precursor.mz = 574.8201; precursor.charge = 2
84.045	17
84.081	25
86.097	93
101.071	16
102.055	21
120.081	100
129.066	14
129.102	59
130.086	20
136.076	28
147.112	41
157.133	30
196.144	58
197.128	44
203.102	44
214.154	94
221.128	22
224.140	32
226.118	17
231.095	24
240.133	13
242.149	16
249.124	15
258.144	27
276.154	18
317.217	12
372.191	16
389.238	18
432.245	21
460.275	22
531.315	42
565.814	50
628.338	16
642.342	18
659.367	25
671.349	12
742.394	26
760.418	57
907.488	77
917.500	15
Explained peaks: 147.112 y1 +K; 276.154 y2 +E; 389.238 y3 +L; 460.275 y4 +A; 531.315 y5 +A; 659.367 y6 +Q; 760.418 y7 +T; 907.488 y8 +F; 242.149 b2 +QI; 129.102 y1-H2O; 130.086 y1-NH3; 258.144 y2-H2O; 642.342 y6-NH3; 224.140 b2-H2O; 372.191 b3-NH3; 671.349 b6-H2O; 101.071 a1; 214.154 a2; 565.814 precursor-H2O 2+; 221.128 int FT-CO; 249.124 int FT; 84.045 imm. E-H2O; 84.081 imm. K-NH3; 86.097 imm. L/I; 102.055 imm. E; 120.081 imm. F
Best hit: QIFTQAALEK
Confidence in the match: 0.99
Mods: none
Molecular formula: C52H85N13O16
Calculated monoisotopic mass: 1147.6237 Da
Mass error: +1.7 ppm
Intensity explained: 73%
Backbone bonds with an ion: 8 of 9
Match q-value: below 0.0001
Source protein: UDP-N-acetylmuramate--L-alanine ligase (murC, A0ABM5LZY5)
Species: Bacillus atrophaeus
Measured neutral mass: 1147.626 Da
Order not shown by the fragments: Q1-I2

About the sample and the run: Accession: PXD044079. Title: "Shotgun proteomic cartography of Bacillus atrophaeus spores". Material from Bacillus atrophaeus ATCC 9372 was analysed. Recorded for this sample: strain: ATCC 9372; material: spores; extract: SDS-PAGE single band, trypsin digest. The proteins underwent trypsin digestion. Data were collected on Q Exactive HF.